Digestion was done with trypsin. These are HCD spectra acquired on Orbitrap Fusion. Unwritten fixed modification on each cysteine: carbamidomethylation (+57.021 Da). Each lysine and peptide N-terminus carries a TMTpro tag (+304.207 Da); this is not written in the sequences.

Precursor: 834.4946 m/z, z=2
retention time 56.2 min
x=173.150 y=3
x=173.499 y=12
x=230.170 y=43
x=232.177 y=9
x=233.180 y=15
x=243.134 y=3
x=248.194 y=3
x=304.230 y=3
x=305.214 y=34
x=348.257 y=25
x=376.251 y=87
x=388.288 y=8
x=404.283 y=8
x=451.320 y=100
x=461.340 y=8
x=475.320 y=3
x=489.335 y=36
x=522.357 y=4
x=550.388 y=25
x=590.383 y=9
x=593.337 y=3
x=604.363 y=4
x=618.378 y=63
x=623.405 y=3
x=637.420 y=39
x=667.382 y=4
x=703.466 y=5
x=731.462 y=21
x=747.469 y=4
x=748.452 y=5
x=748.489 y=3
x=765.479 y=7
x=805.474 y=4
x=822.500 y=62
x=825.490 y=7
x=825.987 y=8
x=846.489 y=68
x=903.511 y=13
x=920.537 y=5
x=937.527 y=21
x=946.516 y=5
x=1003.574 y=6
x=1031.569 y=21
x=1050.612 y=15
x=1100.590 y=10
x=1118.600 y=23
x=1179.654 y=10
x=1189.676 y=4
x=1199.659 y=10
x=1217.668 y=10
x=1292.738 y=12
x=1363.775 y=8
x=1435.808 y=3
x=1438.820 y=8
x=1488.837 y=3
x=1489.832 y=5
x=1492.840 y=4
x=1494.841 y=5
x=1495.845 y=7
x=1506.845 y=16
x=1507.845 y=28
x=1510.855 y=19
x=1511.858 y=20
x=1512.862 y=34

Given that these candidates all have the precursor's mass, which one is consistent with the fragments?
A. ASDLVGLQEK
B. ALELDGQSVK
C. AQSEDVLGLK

Candidate B: ALELDGQSVK.

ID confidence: very high
Peak labels:
243.134	int(LE)
305.214	cleaved tag
348.257	a1
376.251	b1
451.320	y1
461.340	a2
489.335	b2
550.388	y2
590.383	a3
618.378	b3
637.420	y3
703.466	a4
731.462	b4
747.469	y4-H2O
748.452	y4-NH3
765.479	y4
805.474	y5-NH3
822.500	y5
825.490	prec-H2O++
825.987	prec-NH3++
846.489	b5
903.511	b6
937.527	y6
1003.574	a7
1031.569	b7
1050.612	y7
1100.590	b8-H2O
1118.600	b8
1179.654	y8
1189.676	a9
1199.659	b9-H2O
1217.668	b9
1292.738	y9